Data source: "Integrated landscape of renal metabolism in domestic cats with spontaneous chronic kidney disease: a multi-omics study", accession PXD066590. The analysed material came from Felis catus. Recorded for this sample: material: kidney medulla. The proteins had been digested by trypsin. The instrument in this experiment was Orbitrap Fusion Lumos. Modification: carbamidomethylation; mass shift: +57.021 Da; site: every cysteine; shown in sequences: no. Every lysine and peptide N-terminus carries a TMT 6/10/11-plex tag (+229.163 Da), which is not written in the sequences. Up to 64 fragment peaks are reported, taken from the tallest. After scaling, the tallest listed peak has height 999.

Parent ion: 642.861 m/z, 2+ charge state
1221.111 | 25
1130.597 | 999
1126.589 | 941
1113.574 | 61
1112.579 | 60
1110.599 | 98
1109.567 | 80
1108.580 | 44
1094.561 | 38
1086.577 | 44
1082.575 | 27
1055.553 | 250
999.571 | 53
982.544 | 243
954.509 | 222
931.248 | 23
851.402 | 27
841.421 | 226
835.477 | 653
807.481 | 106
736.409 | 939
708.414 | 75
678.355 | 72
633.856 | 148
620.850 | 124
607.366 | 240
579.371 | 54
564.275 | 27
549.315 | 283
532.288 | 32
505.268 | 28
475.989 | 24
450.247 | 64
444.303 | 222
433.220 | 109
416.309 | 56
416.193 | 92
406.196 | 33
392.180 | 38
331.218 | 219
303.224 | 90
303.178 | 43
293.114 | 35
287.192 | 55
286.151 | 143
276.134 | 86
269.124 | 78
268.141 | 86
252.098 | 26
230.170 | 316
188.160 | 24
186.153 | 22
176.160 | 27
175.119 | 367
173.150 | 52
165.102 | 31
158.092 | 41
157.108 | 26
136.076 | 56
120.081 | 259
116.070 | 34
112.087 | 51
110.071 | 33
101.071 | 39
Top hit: TLYEVFQR [0.99]
PTMs: only the fixed ones; Elemental formula: C57[13C]4H94N13[15N]O16; Calculated monoisotopic mass: 1283.7077 Da; Matched intensity: 63%; Bond coverage: 7 of 7; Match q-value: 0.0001; From protein: Long-chain-fatty-acid--CoA ligase (ACSL5, A0ABI7W132); Location: 129-136; Residues the ladder does not order: none
Peak labels:
| m/z | ion |
|---|---|
| 101.07 | Q immonium |
| 112.09 | R-NH3 immonium |
| 120.08 | F immonium |
| 136.08 | Y immonium |
| 157.11 | y1-H2O |
| 158.09 | y1-NH3 |
| 175.12 | y1 |
| 230.17 | cleaved tag |
| 276.13 | int. FQ |
| 286.15 | y2-NH3 |
| 293.11 | int. YE |
| 303.18 | y2 |
| 303.22 | a1 |
| 331.22 | b1 |
| 392.18 | int. YEV |
| 406.20 | int. LYE |
| 416.31 | a2 |
| 433.22 | y3-NH3 |
| 444.30 | b2 |
| 450.25 | y3 |
| 505.27 | int. LYEV |
| 532.29 | y4-NH3 |
| 549.32 | y4 |
| 579.37 | a3 |
| 607.37 | b3 |
| 633.86 | parent-H2O(2+) |
| 678.36 | y5 |
| 708.41 | a4 |
| 736.41 | b4 |
| 807.48 | a5 |
| 835.48 | b5 |
| 841.42 | y6 |
| 954.51 | y7 |
| 982.54 | b6 |
| 1110.60 | b7 |